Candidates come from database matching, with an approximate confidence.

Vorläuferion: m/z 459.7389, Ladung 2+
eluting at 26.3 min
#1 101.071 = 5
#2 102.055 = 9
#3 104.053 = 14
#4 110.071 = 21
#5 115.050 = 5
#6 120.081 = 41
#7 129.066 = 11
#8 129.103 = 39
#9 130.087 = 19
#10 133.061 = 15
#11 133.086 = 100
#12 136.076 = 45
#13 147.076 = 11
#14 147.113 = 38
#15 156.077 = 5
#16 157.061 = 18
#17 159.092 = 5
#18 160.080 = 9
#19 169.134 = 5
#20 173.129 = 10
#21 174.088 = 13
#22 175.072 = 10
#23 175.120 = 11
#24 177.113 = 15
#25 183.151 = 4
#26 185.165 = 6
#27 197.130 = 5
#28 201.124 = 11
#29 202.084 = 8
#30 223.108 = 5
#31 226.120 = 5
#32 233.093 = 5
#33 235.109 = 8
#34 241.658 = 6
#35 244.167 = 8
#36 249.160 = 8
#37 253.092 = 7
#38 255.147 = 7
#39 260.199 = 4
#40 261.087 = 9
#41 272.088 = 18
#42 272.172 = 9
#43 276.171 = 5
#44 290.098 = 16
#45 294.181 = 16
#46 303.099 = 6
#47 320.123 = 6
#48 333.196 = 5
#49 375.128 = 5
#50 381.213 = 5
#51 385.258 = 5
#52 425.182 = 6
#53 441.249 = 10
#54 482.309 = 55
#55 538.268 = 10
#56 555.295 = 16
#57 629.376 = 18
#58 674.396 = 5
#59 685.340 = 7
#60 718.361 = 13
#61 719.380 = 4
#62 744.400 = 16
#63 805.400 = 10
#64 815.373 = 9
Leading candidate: SSDFPLPR (0.99)
Elemental formula: C41H63N11O13
Calculated mass: 917.4607 Da
Error: +2.8 ppm
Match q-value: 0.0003
Neutral mass: 917.463 Da
Order taken from the database: none
Identified fragments:
- 120.081: immonium F
- 147.076: a2
- 157.061: b2-H2O
- 175.072: b2
- 175.120: y1
- 241.658: y4++
- 255.147: y2-NH3
- 272.088: b3-H2O
- 272.172: y2
- 290.098: b3
- 385.258: y3
- 482.309: y4
- 629.376: y5
- 744.400: y6

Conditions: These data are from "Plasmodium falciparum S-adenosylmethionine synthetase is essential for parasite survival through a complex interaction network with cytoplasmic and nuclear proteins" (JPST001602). Experimental condition: organism: Plasmodium falciparum; strain: NF54; extract: streptavidin pull-down of biotinylated proteins; method: nanoLC-MS/MS Orbitrap Exploris 480 DDA positive mode. Protease for the digest: trypsin. Frag. method: HCD.